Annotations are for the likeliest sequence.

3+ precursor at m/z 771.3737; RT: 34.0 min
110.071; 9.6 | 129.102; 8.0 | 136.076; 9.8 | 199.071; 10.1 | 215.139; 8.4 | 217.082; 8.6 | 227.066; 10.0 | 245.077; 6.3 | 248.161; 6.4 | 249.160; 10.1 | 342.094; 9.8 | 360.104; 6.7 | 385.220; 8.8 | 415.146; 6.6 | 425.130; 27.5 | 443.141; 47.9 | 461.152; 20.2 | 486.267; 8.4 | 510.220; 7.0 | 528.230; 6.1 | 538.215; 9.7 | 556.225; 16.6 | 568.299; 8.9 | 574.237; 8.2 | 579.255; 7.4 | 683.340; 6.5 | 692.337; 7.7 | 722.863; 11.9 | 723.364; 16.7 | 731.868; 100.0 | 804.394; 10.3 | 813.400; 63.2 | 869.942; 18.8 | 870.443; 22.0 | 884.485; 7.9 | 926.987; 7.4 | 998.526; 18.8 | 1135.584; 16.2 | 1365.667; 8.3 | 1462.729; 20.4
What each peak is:
248.161	y2
385.220	y3
486.267	y4
884.485	y8
998.526	y9
1135.584	y10
568.299	y10^2
1365.667	y12
683.340	y12^2
1462.729	y13
731.868	y13^2
813.400	y14^2
869.942	y15^2
245.077	b2
360.104	b3
461.152	b4
574.237	b5
129.102	y1-H2O
722.863	y13-H2O^2
804.394	y14-H2O^2
227.066	b2-H2O
342.094	b3-H2O
443.141	b4-H2O
556.225	b5-H2O
217.082	a2
215.139	internal TI
579.255	internal PSE(me)HN
692.337	internal PSE(me)HNI
110.071	Imm-H
136.076	Imm-Y
723.364	y13-H2O^2 isotope
870.443	y15^2 isotope
Call: EDDTIIYPSE(me)HNIGEVTHTK
Assignment confidence: 0.90
Modified residues: methylation on E10
Molecular formula: C100H154N26O37
Theoretical neutral mass: 2311.0968 Da
Error: +1.1 ppm
Explained intensity: 86%
Cleavages seen: 13 of 19

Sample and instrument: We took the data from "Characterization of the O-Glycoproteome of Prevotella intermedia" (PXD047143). Taxon: Prevotella intermedia ATCC 25611 = DSM 20706. Cells lysed and fractionated; SDS-PAGE into 12 gel segments, in-gel trypsin digestion; Dionex UHPLC with Orbitrap Fusion Lumos, FAIMS, HCD/CID/ETD/EThcD. Experimental condition: strain: ATCC 25611. Digest: trypsin. Acquired on Orbitrap Fusion Lumos.